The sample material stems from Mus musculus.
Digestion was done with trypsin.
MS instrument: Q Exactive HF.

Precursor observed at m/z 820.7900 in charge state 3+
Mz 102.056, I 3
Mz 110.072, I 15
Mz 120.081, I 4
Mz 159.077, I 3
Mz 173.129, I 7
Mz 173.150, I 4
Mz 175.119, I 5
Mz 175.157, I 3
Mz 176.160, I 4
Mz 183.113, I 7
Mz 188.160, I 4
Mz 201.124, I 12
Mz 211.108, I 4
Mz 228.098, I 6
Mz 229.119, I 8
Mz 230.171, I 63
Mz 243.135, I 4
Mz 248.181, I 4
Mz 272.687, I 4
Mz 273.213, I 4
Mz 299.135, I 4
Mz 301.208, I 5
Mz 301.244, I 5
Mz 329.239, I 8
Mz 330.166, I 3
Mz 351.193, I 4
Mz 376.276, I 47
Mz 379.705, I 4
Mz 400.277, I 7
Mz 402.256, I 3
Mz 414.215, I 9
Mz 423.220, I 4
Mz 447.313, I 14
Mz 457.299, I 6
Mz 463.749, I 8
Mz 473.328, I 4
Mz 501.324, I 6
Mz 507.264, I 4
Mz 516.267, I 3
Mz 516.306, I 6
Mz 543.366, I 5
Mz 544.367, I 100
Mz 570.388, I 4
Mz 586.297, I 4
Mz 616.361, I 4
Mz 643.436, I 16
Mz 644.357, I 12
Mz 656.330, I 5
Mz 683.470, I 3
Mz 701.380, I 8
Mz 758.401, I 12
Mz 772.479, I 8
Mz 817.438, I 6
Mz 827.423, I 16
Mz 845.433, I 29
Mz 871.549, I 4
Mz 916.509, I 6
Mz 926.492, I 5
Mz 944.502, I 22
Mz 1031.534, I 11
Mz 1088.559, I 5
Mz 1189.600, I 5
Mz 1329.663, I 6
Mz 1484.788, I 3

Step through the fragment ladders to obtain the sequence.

Precursor m/z 820.7900 at 3+ works out to 2459.348 Da neutral mass.

The y ions, taken from the C-terminus, build up from water plus a proton (19.018):
y1 376.276: +357.258 = K(+229.16)
y2 447.313: +71.037 = A
y3 544.367: +97.054 = P
y4 643.436: +99.069 = V
y5 772.479: +129.043 = E
y6 871.549: +99.070 = V
Spacing between the final y ion and MH+: 1588.81 = a gap, not read here

Start at 1.007 (a proton) and follow the b series from the N-terminus:
b1 301.208: +300.201 = A with the terminal +229.16
b2 402.256: +101.048 = T
b4 644.357: +242.101 = possibly N + Q
b5 701.380: +57.023 = G
b6 758.401: +57.021 = G
b7 845.433: +87.032 = S
b8 944.502: +99.069 = V
b9 1031.534: +87.032 = S
b10 1088.559: +57.025 = G
b11 1189.600: +101.041 = T

Given the precursor mass, the b ion at 1189.600 and the y ion at 871.549 break bonds that are 400.21 apart: a gap, not read here

Putting the steps together: [+229.1629]-AT[gap 242.101]GGSVSGT[gap 400.21]VEVPAK[+229.1629]. This is not a full sequence.

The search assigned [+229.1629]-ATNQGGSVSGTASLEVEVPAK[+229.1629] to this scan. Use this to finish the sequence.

242.101 = NQ (calculated 242.102)
400.21 = ASLE (calculated 400.196)
The whole peptide comes to 2459.327 Da, against 2459.348 measured.

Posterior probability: 0.99
Ion assignments: 102.056 is immonium E | 159.077 is GT internal | 173.129 is SL-CO internal | 183.113 is SL-H2O internal | 201.124 is SL internal | 211.108 is EV-H2O internal | 229.119 is EV internal | 230.171 is intact tag | 243.135 is LE internal | 272.687 is y3^2+ | 273.213 is a1 | 301.208 is b1 | 330.166 is SLE internal | 376.276 is y1 | 402.256 is b2 | 447.313 is y2 | 544.367 is y3 | 616.361 is a4 | 643.436 is y4 | 644.357 is b4 | 701.380 is b5 | 758.401 is b6 | 772.479 is y5 | 817.438 is a7 | 827.423 is b7-H2O | 845.433 is b7 | 871.549 is y6 | 916.509 is a8 | 926.492 is b8-H2O | 944.502 is b8 | 1031.534 is b9 | 1088.559 is b10 | 1189.600 is b11 | 1329.663 is b13-H2O